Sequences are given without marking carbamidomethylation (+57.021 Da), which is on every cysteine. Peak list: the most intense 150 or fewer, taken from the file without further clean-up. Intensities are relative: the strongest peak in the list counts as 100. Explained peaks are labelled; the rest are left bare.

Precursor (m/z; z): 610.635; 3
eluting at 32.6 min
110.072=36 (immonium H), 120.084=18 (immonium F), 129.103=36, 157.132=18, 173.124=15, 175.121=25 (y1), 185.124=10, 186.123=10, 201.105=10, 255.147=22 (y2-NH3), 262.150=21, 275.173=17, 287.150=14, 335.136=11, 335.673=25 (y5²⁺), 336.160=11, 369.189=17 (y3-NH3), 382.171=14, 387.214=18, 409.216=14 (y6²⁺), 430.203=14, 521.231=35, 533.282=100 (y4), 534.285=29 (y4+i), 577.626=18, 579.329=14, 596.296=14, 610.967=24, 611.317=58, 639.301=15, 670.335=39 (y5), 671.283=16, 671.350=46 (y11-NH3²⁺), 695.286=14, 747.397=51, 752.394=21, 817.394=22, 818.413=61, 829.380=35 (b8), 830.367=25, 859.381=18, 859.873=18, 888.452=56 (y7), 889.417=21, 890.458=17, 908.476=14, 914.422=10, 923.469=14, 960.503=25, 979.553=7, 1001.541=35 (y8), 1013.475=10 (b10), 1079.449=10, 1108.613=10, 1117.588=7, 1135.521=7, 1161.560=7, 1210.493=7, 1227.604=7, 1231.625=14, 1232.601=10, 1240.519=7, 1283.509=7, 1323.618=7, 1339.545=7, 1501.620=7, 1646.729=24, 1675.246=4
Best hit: TGPTDKNDIAFHFNPR, 90%
Chemical formula: C81H120N24O25
Calculated monoisotopic mass: 1828.8856 Da
Backbone bonds with an ion: 6 of 15
Observed mass: 1828.883 Da
Order not fixed by the main ion series: T1-D8, F13-P15

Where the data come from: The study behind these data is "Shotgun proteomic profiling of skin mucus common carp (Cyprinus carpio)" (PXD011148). Source organism: Cyprinus carpio. Digestion protease: trypsin. For these measurements the instrument was TripleTOF 5600.